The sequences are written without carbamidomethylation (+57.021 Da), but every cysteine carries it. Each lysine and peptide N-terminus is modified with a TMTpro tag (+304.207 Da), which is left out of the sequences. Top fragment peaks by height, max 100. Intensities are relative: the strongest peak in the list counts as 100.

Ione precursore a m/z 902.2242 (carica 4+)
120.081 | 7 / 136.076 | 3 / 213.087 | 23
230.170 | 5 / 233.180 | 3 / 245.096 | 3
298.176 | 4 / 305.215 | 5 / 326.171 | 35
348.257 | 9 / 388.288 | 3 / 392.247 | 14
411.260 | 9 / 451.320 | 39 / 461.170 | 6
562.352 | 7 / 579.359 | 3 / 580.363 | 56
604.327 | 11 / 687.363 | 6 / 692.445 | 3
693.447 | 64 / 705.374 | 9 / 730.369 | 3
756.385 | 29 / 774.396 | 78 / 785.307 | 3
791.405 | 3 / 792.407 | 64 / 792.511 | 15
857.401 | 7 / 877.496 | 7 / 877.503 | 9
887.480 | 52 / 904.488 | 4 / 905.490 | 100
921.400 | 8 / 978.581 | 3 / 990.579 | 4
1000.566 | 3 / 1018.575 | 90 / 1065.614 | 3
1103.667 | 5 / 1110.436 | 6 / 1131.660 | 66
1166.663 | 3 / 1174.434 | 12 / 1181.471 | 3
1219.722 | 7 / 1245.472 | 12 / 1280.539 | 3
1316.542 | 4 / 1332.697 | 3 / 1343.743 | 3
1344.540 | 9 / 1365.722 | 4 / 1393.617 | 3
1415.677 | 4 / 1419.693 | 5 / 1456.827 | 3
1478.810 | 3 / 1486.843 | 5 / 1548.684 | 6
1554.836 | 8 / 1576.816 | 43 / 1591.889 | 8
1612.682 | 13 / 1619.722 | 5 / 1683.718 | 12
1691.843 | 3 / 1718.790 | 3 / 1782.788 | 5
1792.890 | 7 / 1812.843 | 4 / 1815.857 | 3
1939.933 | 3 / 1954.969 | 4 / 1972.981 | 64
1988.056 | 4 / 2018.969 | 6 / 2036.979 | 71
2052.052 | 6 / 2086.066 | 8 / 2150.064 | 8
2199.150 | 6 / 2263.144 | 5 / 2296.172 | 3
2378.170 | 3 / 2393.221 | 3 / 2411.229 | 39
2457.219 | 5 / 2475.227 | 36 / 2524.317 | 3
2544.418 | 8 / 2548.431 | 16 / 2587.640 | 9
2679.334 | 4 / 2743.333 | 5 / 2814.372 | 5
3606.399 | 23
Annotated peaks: 905.490 (b6) | 1018.575 (b7) | 774.396 (b5-H2O) | 2036.979 (y16) | 1131.660 (b8) | 1972.981 (y16-CH4SO) | 693.447 (y3) | 792.407 (b5) | 580.363 (y2) | 887.480 (b6-H2O) | 451.320 (y1) | 2411.229 (y20-CH4SO) | 2475.227 (y20) | 326.171 (int. LPD) | 213.087 (int. PD) | 792.511 (y4) | 392.247 (b1) | 604.327 (b3) | 705.374 (b4) | 2086.066 (y17-CH4SO) | 1554.836 (y12) | 2150.064 (y17) | 1792.890 (y14) | 562.352 (y2-H2O) | 120.081 (imm(F)) | 877.496 (a6) | 2018.969 (y16-H2O) | 2052.052 (b16) | 2199.150 (y18-CH4SO) | 687.363 (b4-H2O) | 305.215 (cleaved tag) | 1103.667 (a8) | 2457.219 (y20-H2O) | 2263.144 (y18) | 2743.333 (b23) | 2814.372 (b24) | 2679.334 (b23-CH4SO) | 990.579 (a7) | 1988.056 (b16-CH4SO) | 978.581 (y6) | 1065.614 (y7) | 1939.933 (y15) | 2296.172 (b18) | 1691.843 (y13) | 1343.743 (b10) | 1000.566 (b7-H2O) | 2378.170 (y19) | 245.096 (int. PM[Oxidation]) | 2524.317 (y21-CH4SO) | 1456.827 (b11) | 1166.663 (y8)
Interpretation: SPDTSLLLPDLLPM[Oxidation]TDPFGSTSDAVIEK plus a sodium ion in place of a proton (+21.982 Da), site not determined (fair) or SPDTSLLLPDLLP[Oxidation]MTDPFGSTSDAVIEK + a sodium ion in place of a proton (+21.982 Da) (site open) (speculative)
The site of the modification is ambiguous.
Source protein: AP2-associated protein kinase 1 (Aak1, P0C1X8) | Protein positions: 798-825 | Species: Rattus norvegicus | Measured neutral mass: 3604.868 Da

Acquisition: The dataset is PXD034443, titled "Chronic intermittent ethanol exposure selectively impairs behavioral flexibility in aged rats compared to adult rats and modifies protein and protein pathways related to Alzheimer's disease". The analysed material came from Rattus norvegicus. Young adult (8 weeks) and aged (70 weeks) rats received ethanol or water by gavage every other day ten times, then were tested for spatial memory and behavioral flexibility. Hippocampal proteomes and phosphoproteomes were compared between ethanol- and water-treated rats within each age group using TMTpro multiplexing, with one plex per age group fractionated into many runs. Sample conditions: material: hippocampus; time: aged (70 weeks old at start); tmt mix: ethanol gavage and water gavage rats; fraction: 4. Digest: trypsin. Instrument = Q Exactive HF.